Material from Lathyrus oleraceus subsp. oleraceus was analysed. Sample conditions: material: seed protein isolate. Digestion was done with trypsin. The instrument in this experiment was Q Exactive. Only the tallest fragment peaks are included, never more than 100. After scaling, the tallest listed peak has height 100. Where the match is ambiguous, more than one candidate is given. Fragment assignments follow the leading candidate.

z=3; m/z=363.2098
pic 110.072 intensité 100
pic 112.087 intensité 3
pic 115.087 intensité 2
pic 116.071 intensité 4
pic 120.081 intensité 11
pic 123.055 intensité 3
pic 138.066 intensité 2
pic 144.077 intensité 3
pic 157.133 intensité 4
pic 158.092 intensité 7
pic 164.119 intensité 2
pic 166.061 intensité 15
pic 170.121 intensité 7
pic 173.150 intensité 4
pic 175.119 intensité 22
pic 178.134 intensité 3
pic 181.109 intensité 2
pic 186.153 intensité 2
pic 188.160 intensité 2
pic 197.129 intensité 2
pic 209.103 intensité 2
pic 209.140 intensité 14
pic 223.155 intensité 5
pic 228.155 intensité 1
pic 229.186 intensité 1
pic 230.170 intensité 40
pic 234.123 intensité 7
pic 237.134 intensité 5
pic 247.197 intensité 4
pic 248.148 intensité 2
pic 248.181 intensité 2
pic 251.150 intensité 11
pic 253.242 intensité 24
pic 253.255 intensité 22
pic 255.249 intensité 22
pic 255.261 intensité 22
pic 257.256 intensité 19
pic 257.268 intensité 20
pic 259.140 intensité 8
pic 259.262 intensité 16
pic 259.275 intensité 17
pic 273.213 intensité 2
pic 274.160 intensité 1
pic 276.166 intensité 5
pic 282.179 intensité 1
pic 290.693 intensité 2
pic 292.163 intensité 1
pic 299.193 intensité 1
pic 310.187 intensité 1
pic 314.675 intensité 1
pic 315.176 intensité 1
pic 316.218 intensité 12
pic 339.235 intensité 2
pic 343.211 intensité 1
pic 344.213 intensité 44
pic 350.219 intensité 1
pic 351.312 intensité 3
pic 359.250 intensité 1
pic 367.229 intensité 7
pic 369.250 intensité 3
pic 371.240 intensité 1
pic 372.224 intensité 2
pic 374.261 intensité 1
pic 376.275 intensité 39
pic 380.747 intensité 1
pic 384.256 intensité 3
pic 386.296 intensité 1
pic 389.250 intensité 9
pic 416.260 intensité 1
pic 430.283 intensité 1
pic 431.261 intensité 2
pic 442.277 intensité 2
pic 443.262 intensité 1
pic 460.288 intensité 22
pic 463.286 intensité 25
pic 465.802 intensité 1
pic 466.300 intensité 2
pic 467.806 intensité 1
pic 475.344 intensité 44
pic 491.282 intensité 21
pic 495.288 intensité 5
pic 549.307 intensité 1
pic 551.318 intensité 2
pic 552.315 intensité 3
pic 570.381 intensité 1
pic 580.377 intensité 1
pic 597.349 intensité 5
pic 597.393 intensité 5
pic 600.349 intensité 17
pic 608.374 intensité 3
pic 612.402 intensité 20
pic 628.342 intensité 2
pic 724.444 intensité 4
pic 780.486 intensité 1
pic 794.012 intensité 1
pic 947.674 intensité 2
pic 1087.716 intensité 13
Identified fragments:
175.12  y1 +R
276.17  y2 +T
389.25  y3 +L
460.29  y4 +A
597.35  y5 +H
344.21  b1 +[TMT6plex]-N
491.28  b2 +F
628.34  b3 +H
314.68  b3^2
158.09  y1-NH3
259.14  y2-NH3
371.24  y3-H2O
372.22  y3-NH3
442.28  y4-H2O
443.26  y4-NH3
316.22  a1
463.29  a2
600.35  a3
110.07  immonium H
112.09  immonium R-NH3
120.08  immonium F
230.17  cleaved tag
Interpretation: [TMT6plex]-NFHALTR [90%]
Modified residues: a TMT 6/10/11-plex tag on the N-terminus; Formula: C46[13C]4H79N14[15N]O12; Calculated mass: 1086.6137 Da; Mass error: -5.6 ppm; Explained intensity: 44%; Cleavages seen: 6 of 6; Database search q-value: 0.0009; Measured neutral mass: 1086.608 Da; Stretches of unproven order: none